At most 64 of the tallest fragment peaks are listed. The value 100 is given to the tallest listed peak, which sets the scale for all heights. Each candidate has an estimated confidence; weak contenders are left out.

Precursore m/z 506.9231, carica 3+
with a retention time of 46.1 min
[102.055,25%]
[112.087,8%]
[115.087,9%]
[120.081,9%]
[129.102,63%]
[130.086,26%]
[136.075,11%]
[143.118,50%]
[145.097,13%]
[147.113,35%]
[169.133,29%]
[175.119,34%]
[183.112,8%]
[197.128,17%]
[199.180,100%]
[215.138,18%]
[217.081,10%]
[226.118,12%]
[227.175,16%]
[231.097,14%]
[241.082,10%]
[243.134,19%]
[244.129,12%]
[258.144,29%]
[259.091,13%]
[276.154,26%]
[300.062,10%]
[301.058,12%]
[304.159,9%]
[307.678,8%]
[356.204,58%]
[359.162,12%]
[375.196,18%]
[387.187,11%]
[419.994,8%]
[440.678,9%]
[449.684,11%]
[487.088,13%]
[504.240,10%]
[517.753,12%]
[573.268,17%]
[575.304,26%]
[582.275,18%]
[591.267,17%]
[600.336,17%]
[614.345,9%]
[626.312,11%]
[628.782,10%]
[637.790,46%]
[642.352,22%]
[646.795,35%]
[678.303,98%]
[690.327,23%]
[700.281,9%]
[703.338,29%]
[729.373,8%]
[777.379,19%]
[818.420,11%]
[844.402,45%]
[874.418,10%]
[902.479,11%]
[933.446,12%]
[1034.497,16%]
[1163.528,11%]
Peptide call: LLEETDKDGLEEK
Assignment confidence: 99%
Theoretical neutral mass: 1517.7461 Da
Error: +0.9 ppm
Order taken from the database: G9-E11
What each peak is: {"199.180": "a2+", "678.303": "b12-NH3++", "129.102": "y1-H2O+", "637.790": "y11-H2O++", "646.795": "y11++", "147.113": "y1+", "258.144": "y2-H2O+", "703.338": "y12++", "130.086": "y1-NH3+", "575.304": "y5+", "276.154": "y2+", "102.055": "immonium E", "690.327": "y6+", "243.134": "LE internal", "215.138": "LE-CO internal", "582.275": "y10++", "573.268": "y10-H2O++", "1034.497": "y9+", "227.175": "b2+", "231.097": "ET internal", "259.091": "EE internal", "517.753": "y9++", "933.446": "y8+", "244.129": "DK internal", "1163.528": "y10+", "387.187": "y3-H2O+", "818.420": "y7+", "241.082": "EE-H2O internal", "217.081": "TD internal"}

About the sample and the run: Source species: Homo sapiens. Sample details: material: ejaculated spermatozoa. Protease used: trypsin. Fragmented by HCD.